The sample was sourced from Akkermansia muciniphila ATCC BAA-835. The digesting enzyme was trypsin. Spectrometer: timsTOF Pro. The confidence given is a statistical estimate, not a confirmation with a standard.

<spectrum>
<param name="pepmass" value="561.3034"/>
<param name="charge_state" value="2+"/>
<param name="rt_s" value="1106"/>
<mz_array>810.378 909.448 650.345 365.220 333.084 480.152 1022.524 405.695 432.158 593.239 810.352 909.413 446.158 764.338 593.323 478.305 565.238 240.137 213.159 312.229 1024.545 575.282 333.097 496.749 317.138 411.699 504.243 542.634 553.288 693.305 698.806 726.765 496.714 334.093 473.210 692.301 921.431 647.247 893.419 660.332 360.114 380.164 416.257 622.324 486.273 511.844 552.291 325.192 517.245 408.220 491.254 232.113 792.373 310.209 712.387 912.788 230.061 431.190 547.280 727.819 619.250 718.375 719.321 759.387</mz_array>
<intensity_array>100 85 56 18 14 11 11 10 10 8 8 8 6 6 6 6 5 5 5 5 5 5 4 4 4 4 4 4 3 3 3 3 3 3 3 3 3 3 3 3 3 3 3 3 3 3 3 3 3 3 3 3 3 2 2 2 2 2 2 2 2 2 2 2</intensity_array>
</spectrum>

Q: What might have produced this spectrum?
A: VLVC[+57.0215]GDLFAK (0.99)

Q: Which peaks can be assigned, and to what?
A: b2 = 213.159 | b3 = 312.229 | int(C[+57.0215]GD) = 333.084 | y3 = 365.220 | y7++ = 405.695 | y4 = 478.305 | prec-H2O++ = 552.291 | y5 = 593.323 | y6 = 650.345 | y7-H2O = 792.373 | y7 = 810.378 | y8 = 909.448 | y9 = 1022.524